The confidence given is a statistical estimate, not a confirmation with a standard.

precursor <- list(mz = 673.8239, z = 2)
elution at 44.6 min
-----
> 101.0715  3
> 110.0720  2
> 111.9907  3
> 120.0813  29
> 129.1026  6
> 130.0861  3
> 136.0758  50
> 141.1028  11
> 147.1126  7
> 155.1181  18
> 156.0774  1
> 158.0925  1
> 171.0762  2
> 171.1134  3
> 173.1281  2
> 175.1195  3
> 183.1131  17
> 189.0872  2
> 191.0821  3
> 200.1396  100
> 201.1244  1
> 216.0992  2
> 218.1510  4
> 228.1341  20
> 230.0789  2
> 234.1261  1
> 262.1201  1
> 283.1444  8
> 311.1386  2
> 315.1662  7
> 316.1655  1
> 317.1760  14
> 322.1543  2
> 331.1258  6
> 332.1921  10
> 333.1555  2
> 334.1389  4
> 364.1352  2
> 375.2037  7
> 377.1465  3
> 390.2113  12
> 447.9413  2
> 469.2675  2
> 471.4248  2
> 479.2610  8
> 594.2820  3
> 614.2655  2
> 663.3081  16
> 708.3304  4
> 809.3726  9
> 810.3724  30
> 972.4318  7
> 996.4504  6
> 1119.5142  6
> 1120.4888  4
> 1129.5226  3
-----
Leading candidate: NIFYTNDFNAK
Posterior probability: 0.99
Calculated monoisotopic mass: 1345.6303 Da | Precursor error: +2.2 ppm | Share of listed intensity explained: 64% | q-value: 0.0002 | Protein match: Permease (TPE_0415, S6A2R8) | Position in protein: 93-103 | Precursor neutral mass: 1345.633 Da | Order not fixed by the main ion series: N1-I2
Peak assignments:
- 120.0813: imm F
- 129.1026: y1-H2O
- 130.0861: y1-NH3
- 136.0758: imm Y
- 147.1126: y1
- 200.1396: a2
- 201.1244: y2-NH3
- 216.0992: internal-TN
- 218.1510: y2
- 228.1341: b2
- 230.0789: internal-ND
- 262.1201: internal-FN
- 283.1444: internal-FY-CO
- 311.1386: internal-FY
- 315.1662: y3-NH3
- 331.1258: internal-TND
- 332.1921: y3
- 333.1555: internal-FNA
- 375.2037: b3
- 377.1465: internal-NDF
- 479.2610: y4
- 594.2820: y5
- 708.3304: y6
- 809.3726: y7
- 972.4318: y8
- 1119.5142: y9

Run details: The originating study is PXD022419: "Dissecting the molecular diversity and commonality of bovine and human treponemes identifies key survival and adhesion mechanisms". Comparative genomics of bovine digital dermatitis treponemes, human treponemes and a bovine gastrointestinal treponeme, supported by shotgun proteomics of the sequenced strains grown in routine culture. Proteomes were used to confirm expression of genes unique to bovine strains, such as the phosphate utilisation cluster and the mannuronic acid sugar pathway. Sample details: organism: Treponema pedis; material: cell pellet. Digestion: trypsin. MS/MS acquired on Q Exactive.